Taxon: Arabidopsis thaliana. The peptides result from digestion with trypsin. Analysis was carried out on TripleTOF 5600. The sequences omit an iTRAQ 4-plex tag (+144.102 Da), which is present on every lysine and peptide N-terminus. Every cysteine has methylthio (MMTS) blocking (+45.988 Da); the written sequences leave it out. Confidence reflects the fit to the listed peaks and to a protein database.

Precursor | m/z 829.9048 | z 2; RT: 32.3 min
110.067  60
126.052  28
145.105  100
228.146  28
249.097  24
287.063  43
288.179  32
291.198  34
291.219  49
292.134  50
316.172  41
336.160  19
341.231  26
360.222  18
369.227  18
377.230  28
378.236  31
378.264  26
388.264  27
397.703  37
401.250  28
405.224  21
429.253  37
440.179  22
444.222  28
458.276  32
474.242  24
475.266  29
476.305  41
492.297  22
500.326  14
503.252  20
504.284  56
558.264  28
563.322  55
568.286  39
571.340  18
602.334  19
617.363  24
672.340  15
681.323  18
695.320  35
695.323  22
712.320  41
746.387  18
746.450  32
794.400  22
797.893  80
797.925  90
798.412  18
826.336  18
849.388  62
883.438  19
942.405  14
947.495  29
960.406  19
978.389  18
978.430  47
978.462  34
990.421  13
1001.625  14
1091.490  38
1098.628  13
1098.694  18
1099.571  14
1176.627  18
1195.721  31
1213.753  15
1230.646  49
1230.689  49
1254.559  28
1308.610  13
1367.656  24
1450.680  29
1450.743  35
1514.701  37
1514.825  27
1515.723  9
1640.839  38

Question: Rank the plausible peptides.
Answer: M[Oxidation]LYIEHCANSK, 99%

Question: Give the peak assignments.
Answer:
291.22 → y1
341.23 → b2-CH4SO
377.23 → a2
405.22 → b2
474.24 → b6^2
475.27 → y3-NH3
492.30 → y3
563.32 → y4
568.29 → b3
712.32 → y5
849.39 → y6
947.50 → b6
960.41 → y7-H2O
978.43 → y7
1091.49 → y8
1254.56 → y9
1367.66 → y10